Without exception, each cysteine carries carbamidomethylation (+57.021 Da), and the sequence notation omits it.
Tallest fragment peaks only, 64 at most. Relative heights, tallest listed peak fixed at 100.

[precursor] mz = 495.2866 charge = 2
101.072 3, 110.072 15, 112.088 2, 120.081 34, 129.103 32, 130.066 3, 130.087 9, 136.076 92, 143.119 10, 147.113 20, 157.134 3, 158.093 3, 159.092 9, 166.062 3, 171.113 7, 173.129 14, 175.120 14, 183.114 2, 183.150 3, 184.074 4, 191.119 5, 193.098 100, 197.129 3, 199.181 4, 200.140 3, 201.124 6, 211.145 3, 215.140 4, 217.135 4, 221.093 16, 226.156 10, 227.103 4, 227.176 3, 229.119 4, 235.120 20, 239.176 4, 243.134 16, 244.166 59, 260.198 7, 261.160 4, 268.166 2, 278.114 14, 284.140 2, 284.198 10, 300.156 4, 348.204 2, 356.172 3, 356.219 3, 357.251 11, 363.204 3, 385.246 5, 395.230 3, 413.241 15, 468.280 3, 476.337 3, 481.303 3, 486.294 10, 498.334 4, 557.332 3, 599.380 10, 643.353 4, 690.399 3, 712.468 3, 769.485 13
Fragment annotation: y1 +K (147.113), y2 +P (244.166), y3 +L (357.251), y4 +E (486.294), y5 +L (599.380), y6 +L (712.468), y7 +G (769.485), y7^2 (385.246), b2 +GY (221.093), b3 +G (278.114), y1-H2O (129.103), y1-NH3 (130.087), y2-H2O (226.156), y4-H2O (468.280), a2 (193.098), int. GL-CO (143.119), int. GL (171.113), int. LP-CO (183.150), int. LL-CO (199.181), int. LP (211.145), int. LE-CO (215.140), int. LL (227.176), int. LE (243.134), int. GLL (284.198), int. LLE (356.219), int. GLLE (413.241), immonium Y (136.076)
Assignment: GYGLLELPK
Posterior probability: 99%
Also possible: nothing close
Modified residues: none
Molecular formula: C47H76N10O13
Calculated mass: 988.5593 Da
Precursor mass error: -0.7 ppm
Backbone bonds with an ion: 7 of 8
Order not fixed by the main ion series: G1-Y2

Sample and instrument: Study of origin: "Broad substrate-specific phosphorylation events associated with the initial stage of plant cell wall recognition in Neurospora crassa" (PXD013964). Species: Neurospora crassa. Recorded for this sample: strain: FGSC 2489; genotype: wild type; medium: Vogel's salts, pre-grown on 2% sucrose; treatment: D-xylose; dose: 2 mM; time: 2 minute. Digestion was done with trypsin. Analysis was carried out on Q Exactive.